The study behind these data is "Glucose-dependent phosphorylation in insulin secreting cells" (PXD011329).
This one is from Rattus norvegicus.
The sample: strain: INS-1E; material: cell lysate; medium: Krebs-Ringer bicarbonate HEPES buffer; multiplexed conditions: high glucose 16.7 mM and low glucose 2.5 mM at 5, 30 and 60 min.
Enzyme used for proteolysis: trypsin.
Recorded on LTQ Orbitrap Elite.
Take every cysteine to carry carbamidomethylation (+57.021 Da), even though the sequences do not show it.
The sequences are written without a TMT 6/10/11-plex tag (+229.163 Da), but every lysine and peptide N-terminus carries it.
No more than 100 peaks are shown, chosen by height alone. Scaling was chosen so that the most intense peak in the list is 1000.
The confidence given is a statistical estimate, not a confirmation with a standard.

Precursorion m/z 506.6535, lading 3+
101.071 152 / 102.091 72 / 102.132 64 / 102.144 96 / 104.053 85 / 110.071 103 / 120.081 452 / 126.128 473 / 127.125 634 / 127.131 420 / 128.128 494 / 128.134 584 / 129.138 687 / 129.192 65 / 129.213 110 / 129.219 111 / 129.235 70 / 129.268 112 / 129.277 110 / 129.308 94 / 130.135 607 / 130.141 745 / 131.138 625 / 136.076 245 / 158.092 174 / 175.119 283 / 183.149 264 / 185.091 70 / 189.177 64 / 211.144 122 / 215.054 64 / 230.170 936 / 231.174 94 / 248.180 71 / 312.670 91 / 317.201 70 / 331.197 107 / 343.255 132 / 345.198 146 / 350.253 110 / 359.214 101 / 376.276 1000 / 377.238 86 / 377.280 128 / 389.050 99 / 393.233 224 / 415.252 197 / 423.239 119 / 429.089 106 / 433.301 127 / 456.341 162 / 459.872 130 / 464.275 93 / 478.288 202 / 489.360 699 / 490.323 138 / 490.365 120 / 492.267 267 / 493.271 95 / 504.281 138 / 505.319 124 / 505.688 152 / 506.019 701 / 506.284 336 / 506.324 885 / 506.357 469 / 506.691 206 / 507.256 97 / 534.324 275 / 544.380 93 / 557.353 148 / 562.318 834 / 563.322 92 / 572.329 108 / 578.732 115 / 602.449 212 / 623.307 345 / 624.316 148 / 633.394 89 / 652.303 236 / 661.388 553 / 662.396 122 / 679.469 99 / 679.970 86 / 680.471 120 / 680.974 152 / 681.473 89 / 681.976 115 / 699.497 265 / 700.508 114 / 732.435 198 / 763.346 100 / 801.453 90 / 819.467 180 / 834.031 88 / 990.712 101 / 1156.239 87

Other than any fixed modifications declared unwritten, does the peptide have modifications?
No modifications to list.

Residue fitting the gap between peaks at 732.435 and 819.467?
The difference is 87.032, which corresponds to serine (S), residue mass 87.032.

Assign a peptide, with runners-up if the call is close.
{"GAGFVASPLLK": "99%"}

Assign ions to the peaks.
| m/z | ion |
|---|---|
| 120.081 | imm. F |
| 126.128 | reporter |
| 127.125 | reporter |
| 127.131 | reporter |
| 128.128 | reporter |
| 128.134 | reporter |
| 129.138 | reporter |
| 130.135 | reporter |
| 130.141 | reporter |
| 131.138 | reporter |
| 230.170 | tag ion |
| 231.174 | tag ion isotope |
| 350.253 | y4(2+) |
| 376.276 | y1 |
| 377.280 | y1 isotope |
| 415.252 | b3 |
| 489.360 | y2 |
| 490.365 | y2 isotope |
| 534.324 | a4 |
| 562.318 | b4 |
| 563.322 | b4 isotope |
| 602.449 | y3 |
| 633.394 | a5 |
| 661.388 | b5 |
| 662.396 | b5 isotope |
| 699.497 | y4 |
| 732.435 | b6 |
| 801.453 | b7-H2O |
| 819.467 | b7 |

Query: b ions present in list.
b3, b4, b5, b6 and b7.

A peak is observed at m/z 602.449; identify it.
The signal at m/z 602.449 is annotated y3: the last 3 residues (LLK), charge 1+.